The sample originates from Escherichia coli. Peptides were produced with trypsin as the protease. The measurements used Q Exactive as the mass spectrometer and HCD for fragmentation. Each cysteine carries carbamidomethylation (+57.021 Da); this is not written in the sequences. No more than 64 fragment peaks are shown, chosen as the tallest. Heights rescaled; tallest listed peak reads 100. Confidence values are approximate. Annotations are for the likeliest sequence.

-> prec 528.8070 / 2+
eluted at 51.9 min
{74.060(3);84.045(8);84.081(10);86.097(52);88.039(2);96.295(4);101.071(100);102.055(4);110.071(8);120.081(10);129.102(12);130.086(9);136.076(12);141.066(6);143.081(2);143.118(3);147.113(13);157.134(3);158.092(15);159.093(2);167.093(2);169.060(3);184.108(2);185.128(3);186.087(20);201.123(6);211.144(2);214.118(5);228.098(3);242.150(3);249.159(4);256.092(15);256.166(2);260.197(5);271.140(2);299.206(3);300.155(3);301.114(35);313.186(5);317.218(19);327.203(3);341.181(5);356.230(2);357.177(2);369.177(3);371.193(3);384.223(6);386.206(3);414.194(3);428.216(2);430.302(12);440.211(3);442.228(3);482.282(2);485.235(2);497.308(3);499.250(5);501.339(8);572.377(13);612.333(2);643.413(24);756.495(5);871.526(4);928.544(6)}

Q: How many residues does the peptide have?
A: 11 residues in total.

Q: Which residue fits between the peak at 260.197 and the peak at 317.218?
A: That is a gap of 57.021, so it matches glycine (G) (residue mass 57.021).

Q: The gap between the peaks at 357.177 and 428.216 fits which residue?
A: The gap is 71.039, which matches alanine (A), residue mass 71.037.

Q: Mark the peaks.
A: 74.060 [a1], 84.045 [immonium Q-17], 84.081 [immonium K-17], 86.097 [immonium L/I], 101.071 [immonium Q], 129.102 [y1-18], 130.086 [y1-17], 141.066 [b2-18], 147.113 [y1], 260.197 [y2], 271.140 [internal-AAQ], 299.206 [y3-18], 313.186 [internal-AQI], 317.218 [y3], 341.181 [internal-TPAA], 357.177 [b4], 384.223 [internal-AAQI], 428.216 [b5], 430.302 [y4], 499.250 [b6]

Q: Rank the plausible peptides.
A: TGTPAAQIGLK
Confidence in the match: 99%
Also possible: none